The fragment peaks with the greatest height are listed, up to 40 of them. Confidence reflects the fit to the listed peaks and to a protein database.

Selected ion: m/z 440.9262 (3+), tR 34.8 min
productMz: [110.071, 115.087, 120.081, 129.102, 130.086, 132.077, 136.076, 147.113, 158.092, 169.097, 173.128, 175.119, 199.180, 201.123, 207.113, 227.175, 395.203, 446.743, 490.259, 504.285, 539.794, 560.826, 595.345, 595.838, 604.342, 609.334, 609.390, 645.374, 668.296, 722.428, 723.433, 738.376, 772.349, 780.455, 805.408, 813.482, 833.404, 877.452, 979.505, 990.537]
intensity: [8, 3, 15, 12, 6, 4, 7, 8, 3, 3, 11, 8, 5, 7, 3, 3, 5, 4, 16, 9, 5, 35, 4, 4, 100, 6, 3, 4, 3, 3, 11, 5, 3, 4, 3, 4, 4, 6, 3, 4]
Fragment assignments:
ion	m/z
y1 +R	175.119
y3 +YG	395.203
y5 +TI	609.334
y6 +E	738.376
y8 2+ +IR	504.285
y9 2+ +L	560.826
y10 2+ +S	604.342
b2 +IS	201.123
b7	813.482
y1-NH3	158.092
y7-NH3	877.452
y8-NH3	990.537
a2	173.128
int(LI-CO)	199.180
int(LI)	227.175
imm(Y)	136.076
Top candidate: ISLIRETIYGR
Confidence in the match: 99%
Also possible: n/a
Elemental formula: C59H101N17O17 | Cleavages seen: 8 of 10 | Protein's organism: Homo sapiens | Neutral mass: 1319.757 Da | Order not fixed by the main ion series: I4-R5, Y9-G10

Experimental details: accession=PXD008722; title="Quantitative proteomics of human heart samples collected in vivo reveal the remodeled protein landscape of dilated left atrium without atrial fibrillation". The analysed material came from Homo sapiens. Experimental condition: material: right atrium biopsy; clinical group: mitral valve regurgitation; fraction: 6. Proteins were digested with trypsin. The mass spectrometer used was Q Exactive, with HCD as the fragmentation method.